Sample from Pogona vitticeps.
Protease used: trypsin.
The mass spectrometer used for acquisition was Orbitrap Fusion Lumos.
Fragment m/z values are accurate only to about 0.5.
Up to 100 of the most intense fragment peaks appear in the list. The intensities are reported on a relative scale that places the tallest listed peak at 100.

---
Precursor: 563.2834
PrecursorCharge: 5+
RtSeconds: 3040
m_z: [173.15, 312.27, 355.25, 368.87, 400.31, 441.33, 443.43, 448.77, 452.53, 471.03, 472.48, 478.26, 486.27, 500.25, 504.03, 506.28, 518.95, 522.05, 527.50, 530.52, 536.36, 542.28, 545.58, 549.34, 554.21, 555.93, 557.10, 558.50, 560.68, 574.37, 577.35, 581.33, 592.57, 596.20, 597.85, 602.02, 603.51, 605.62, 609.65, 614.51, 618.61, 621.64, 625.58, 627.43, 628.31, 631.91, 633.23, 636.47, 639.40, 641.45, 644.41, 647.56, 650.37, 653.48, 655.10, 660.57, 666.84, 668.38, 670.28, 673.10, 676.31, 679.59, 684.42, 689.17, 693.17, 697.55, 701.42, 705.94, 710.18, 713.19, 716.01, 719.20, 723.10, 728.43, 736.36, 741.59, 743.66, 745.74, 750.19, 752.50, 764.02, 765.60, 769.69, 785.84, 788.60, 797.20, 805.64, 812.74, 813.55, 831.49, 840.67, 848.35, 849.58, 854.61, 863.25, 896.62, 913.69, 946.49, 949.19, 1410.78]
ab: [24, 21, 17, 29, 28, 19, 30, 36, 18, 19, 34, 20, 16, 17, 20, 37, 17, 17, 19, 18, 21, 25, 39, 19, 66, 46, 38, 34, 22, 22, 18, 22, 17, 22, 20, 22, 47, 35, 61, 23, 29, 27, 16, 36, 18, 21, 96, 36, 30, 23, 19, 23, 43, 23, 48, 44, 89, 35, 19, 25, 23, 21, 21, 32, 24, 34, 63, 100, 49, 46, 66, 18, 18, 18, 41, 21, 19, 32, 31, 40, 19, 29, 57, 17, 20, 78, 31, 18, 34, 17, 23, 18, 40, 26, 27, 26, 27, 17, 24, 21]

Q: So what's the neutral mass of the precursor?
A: (m/z − 1.00728) × 5 = 2811.381 Da.

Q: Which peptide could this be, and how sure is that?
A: TSYSTQFTAESAKPALADNKFLEHR (confidence 99%)

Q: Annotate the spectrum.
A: {"y2": 312.27, "y3": 441.33, "y4": 554.21, "y5": 701.42, "y7 2+": 472.48, "y12": 1410.78, "y12 2+": 705.94, "y12 3+": 471.03, "y13 2+": 769.69, "y14 2+": 805.64, "y16 2+": 913.69, "y16 3+": 609.65, "y17 2+": 949.19, "y17 3+": 633.23, "y18 3+": 666.84, "y19 3+": 716.01, "b6": 668.38, "b14 2+": 750.19, "b15 2+": 785.84, "y4-H2O": 536.36, "y5-NH3": 684.42, "b14-H2O 2+": 741.59}

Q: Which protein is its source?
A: Microtubule-associated protein 6 (MAP6, A0A6J0V473), residues 315 to 339.